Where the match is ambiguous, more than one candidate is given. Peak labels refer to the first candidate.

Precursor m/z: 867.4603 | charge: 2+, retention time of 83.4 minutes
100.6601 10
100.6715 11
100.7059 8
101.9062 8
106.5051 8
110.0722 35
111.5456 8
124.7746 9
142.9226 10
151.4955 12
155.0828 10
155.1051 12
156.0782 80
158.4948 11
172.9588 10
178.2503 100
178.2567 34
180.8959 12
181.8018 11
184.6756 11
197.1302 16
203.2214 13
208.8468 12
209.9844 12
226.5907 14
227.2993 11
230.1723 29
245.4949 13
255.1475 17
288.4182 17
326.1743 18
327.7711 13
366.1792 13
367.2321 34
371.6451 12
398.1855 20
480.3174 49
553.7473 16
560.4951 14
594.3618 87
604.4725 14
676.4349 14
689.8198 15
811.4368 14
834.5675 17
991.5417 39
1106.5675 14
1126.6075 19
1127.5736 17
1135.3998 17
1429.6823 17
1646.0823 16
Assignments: {"156.0782": "y_1 +H", "255.1475": "y_2 +V", "367.2321": "b_1 +[+229.1629]-H", "480.3174": "b_2 +I", "594.3618": "b_3 +N", "991.5417": "b_6 +PWN", "366.1792": "y_3-H2O", "326.1743": "int(PVE)", "398.1855": "int(NPW)", "110.0722": "immonium H", "230.1723": "whole tag"}
Assignment: [+229.1629]-HINPWNYPVEVH - almost certain, 99%
Calculated monoisotopic mass: 1732.8888 Da
Error: +9.9 ppm
From protein: Nitrate reductase gamma subunit (Dhaf_0256, B8G0Q5)
Cleavage: one end was not made by the enzyme
Stretches of unproven order: P4-N6, Y7-E10

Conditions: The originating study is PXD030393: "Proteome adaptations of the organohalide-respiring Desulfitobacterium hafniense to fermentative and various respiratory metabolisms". Species of origin: Desulfitobacterium hafniense DCB-2. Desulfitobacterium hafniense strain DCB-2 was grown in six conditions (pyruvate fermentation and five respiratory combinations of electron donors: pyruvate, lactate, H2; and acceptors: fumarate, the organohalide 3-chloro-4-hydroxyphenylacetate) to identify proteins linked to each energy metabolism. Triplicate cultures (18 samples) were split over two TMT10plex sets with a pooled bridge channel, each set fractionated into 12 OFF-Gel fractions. Digestion was done with trypsin. Instrument: Orbitrap Fusion Lumos, HCD.